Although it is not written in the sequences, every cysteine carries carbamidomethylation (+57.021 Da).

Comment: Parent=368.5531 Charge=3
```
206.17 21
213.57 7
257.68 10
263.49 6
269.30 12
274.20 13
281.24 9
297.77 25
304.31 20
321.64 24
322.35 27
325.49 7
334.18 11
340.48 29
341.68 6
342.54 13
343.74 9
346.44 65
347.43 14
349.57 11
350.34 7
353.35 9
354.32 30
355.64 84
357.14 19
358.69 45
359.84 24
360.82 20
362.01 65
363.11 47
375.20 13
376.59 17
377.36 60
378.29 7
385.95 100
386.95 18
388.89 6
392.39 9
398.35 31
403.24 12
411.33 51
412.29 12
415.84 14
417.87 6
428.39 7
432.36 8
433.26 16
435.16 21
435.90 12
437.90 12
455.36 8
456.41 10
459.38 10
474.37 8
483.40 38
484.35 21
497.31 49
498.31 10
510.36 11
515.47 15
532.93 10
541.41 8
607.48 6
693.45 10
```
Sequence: [Carbamyl]-SRPLPVHVR 0.60
Ion assignments: 274.20: y_2 | 411.33: y_3 | 510.36: y_4 | 607.48: y_5 | 304.31: y_5²⁺ | 325.49: y_8³⁺ | 497.31: b_4 | 297.77: b_5²⁺ | 693.45: b_6 | 415.84: b_7²⁺ | 412.29: y_3 iso1 | 498.31: b_4 iso1

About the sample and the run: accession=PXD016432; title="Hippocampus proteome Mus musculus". The biological source of the sample is Mus musculus. Digestion protease: trypsin. Setup: Orbitrap Fusion ETD, CID. Fragment masses are of low resolution, good to about 0.5 m/z.